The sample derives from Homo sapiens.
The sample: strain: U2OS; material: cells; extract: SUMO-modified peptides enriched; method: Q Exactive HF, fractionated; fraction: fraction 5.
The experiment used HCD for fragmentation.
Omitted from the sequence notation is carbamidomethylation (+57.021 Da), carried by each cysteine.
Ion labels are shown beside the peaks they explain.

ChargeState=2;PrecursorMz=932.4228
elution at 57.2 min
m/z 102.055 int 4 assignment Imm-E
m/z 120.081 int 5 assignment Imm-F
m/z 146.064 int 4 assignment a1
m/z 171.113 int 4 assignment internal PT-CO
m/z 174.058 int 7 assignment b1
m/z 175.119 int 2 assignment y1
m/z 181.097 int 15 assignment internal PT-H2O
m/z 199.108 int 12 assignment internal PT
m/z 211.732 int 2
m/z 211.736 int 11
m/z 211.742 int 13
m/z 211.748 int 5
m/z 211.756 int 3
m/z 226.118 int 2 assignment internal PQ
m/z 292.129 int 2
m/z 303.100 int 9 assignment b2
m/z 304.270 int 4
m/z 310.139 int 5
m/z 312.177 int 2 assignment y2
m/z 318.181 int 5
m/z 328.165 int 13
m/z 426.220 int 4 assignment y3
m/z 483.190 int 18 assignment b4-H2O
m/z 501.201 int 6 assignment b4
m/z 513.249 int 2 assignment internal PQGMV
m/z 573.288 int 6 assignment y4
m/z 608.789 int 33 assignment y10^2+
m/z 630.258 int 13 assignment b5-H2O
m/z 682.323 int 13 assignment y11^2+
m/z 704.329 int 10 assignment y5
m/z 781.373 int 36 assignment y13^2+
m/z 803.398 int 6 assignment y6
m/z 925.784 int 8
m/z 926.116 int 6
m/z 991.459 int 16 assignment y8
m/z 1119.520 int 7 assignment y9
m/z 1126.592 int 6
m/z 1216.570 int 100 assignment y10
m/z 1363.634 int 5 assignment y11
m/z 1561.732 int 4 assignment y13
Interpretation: [+42.0106]-MEPTFPQGMVMFNHR
Confidence: 99%
Other contenders: none found
Calculated mass: 1862.8266 Da; Species: Homo sapiens